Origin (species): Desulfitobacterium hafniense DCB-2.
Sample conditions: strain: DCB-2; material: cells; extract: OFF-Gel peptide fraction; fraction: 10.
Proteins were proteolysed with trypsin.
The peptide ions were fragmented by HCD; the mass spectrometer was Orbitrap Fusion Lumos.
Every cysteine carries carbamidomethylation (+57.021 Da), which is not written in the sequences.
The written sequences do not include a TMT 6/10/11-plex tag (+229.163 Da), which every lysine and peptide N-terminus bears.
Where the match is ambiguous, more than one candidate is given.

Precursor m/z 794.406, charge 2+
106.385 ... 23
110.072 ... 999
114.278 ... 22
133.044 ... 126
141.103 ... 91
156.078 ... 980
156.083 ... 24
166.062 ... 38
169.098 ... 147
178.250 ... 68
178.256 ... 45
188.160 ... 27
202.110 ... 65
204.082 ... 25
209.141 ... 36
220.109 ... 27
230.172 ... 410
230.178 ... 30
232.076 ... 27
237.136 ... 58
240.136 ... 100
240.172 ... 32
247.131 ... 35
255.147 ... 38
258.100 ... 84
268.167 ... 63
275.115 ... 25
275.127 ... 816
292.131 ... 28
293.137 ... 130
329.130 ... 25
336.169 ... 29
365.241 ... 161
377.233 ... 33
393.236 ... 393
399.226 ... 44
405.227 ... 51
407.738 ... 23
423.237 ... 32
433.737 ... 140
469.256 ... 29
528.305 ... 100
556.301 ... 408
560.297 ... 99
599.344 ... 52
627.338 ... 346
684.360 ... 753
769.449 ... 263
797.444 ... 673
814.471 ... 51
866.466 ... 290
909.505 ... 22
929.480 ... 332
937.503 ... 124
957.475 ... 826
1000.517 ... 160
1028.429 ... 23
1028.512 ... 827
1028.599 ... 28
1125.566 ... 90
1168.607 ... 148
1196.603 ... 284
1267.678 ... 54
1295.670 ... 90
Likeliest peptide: YYAGLCAPAVHH
Conf.: 0.99
PTMs: only the fixed ones; Formula: C70[13C]4H107N18[15N]O18S; Theoretical neutral mass: 1586.7867 Da; Share of listed intensity explained: 88%; Bond coverage: 11 of 11; Cleavage: one end was not made by the enzyme
What each peak is:
106.385 ... 23 ?
110.072 ... 999 Imm-H
114.278 ... 22 ?
133.044 ... 126 Imm-C(cam)
141.103 ... 91 internal-AP-CO
156.078 ... 980 y1
156.083 ... 24 ?
166.062 ... 38 ?
169.098 ... 147 internal-AP
178.250 ... 68 ?
178.256 ... 45 ?
188.160 ... 27 ?
202.110 ... 65 ?
204.082 ... 25 internal-CA-CO
209.141 ... 36 internal-VH-CO
220.109 ... 27 ?
230.172 ... 410 tag ion
230.178 ... 30 ?
232.076 ... 27 internal-CA
237.136 ... 58 internal-VH
240.136 ... 100 internal-APA
240.172 ... 32 ?
247.131 ... 35 ?
255.147 ... 38 ?
258.100 ... 84 ?
268.167 ... 63 internal-PAV
275.115 ... 25 ?
275.127 ... 816 y2-H2O
292.131 ... 28 internal-YAG
293.137 ... 130 y2
329.130 ... 25 internal-CAP
336.169 ... 29 ?
365.241 ... 161 a1
377.233 ... 33 ?
393.236 ... 393 b1
399.226 ... 44 ?
405.227 ... 51 internal-PAVH
407.738 ... 23 ?
423.237 ... 32 ?
433.737 ... 140 ?
469.256 ... 29 ?
528.305 ... 100 a2
556.301 ... 408 b2
560.297 ... 99 y5
599.344 ... 52 a3
627.338 ... 346 b3
684.360 ... 753 b4
769.449 ... 263 a5
797.444 ... 673 b5
814.471 ... 51 ?
866.466 ... 290 ?
909.505 ... 22 ?
929.480 ... 332 a6
937.503 ... 124 ?
957.475 ... 826 b6
1000.517 ... 160 a7
1028.429 ... 23 ?
1028.512 ... 827 b7
1028.599 ... 28 ?
1125.566 ... 90 b8
1168.607 ... 148 a9
1196.603 ... 284 b9
1267.678 ... 54 a10
1295.670 ... 90 b10